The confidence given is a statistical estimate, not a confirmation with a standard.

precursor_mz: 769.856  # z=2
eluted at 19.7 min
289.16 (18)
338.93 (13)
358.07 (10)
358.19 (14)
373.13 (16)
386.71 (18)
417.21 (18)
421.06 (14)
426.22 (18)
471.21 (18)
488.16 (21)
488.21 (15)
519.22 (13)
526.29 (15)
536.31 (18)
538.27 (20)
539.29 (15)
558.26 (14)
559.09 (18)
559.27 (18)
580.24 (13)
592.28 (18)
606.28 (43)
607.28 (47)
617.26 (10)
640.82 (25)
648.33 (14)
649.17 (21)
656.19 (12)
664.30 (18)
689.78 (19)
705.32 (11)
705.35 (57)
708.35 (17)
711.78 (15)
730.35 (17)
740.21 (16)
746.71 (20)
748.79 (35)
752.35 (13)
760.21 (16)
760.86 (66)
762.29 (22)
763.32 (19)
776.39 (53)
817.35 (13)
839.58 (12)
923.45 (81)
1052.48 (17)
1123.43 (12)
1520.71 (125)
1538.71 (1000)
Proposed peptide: EDQDKFAVTSQ[Deamidated]NR [fair, 80%] or EDQDKFAVTSQN[Deamidated]R [speculative, 10%]
These differ only in where the modification sits.
Observed mass: 1537.697 Da
Ions assigned (first sequence): 289.16: y2 | 373.13: b3 | 488.16: b4 | 488.21: y4-NH3 | 526.29: y9++ | 606.28: y5 | 617.26: b11-NH3++ | 705.35: y6 | 760.86: parent-H2O++ | 763.32: b6 | 776.39: y7 | 817.35: b7-NH3 | 923.45: y8 | 1538.71: parent

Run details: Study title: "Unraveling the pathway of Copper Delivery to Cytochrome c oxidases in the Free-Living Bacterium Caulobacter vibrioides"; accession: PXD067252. The sample material stems from Caulobacter vibrioides NA1000. Experimental condition: strain: NA1000; material: whole cells. Enzyme used for proteolysis: trypsin. Data acquired on timsTOF Pro.